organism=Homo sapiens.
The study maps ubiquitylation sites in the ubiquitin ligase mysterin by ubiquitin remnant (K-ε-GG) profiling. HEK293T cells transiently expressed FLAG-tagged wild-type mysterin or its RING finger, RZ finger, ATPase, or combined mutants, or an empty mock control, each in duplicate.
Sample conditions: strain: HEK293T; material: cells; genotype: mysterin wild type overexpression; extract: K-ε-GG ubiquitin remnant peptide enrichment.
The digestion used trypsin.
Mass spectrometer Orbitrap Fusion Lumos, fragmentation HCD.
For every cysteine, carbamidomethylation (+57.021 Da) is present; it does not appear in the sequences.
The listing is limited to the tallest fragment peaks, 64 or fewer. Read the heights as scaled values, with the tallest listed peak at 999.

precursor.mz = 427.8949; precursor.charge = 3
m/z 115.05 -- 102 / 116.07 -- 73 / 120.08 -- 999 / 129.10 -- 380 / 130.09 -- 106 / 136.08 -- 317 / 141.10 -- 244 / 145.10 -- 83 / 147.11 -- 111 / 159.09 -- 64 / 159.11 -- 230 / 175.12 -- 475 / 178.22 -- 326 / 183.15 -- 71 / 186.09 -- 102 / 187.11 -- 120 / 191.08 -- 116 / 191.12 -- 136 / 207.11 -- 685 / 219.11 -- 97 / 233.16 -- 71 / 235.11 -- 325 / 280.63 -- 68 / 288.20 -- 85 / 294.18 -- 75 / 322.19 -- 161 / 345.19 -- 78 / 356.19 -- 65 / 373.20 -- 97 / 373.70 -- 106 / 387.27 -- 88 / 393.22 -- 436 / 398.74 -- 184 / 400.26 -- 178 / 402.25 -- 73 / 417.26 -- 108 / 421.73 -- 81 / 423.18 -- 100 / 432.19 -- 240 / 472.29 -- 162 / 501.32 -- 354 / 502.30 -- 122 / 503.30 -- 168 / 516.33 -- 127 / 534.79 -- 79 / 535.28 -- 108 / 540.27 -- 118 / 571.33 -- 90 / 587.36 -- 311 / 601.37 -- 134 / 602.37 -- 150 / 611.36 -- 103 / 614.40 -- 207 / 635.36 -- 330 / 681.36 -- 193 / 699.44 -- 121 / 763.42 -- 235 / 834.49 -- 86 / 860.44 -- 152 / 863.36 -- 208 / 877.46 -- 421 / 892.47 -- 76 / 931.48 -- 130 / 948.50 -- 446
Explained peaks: 175.12 -> y1, 322.19 -> y2, 393.22 -> y3, 635.36 -> y4, 763.42 -> y5, 877.46 -> y6, 948.50 -> y7, 187.11 -> b2, 373.70 -> y5-NH3 2+, 860.44 -> y6-NH3, 931.48 -> y7-NH3, 159.11 -> a2, 120.08 -> immonium F
Proposed peptides: {"VSFANQK[GG]AFR": "99%"}
Share of listed intensity explained: 35%; Bonds covered: 8 of 9; Species: Homo sapiens; Observed mass: 1280.663 Da